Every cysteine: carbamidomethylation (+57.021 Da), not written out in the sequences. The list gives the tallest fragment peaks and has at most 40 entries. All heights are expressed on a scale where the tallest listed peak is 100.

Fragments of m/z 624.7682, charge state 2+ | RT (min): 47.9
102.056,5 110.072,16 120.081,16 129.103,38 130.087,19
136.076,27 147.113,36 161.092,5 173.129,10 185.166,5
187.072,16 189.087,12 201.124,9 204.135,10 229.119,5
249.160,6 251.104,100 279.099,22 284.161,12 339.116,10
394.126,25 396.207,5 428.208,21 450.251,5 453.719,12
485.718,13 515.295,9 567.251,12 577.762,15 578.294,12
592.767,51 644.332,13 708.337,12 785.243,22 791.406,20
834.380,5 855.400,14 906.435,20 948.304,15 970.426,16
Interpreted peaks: [(147.11, "y1"), (450.25, "y3"), (708.34, "y5"), (855.40, "y6"), (428.21, "y6 2+"), (970.43, "y7"), (485.72, "y7 2+"), (567.25, "y8 2+"), (279.10, "b2"), (394.13, "b3"), (129.10, "y1-H2O"), (130.09, "y1-NH3"), (515.30, "y4-CH4SO"), (791.41, "y6-CH4SO"), (396.21, "y6-CH4SO 2+"), (906.44, "y7-CH4SO"), (453.72, "y7-CH4SO 2+"), (251.10, "a2"), (592.77, "precursor-CH4SO 2+"), (102.06, "Imm-E"), (120.08, "Imm-F"), (136.08, "Imm-Y")]
Proposed peptide: DYDFEERM(ox)K, 99%
Mods: oxidation on M8
Formula: C53H77N13O20S
Cleavages seen: 6 of 8
Source protein: Zinc finger matrin-type protein 2 (ZMAT2, Q96NC0)
Position in protein: 139-147
Organism: Homo sapiens
Observed mass: 1247.522 Da
Order taken from the database: R7-M8

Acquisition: The biological material was derived from Homo sapiens. Recorded for this sample: method: Q Exactive, LC-MS/MS. Digestion: trypsin. Precursor fragmentation: HCD.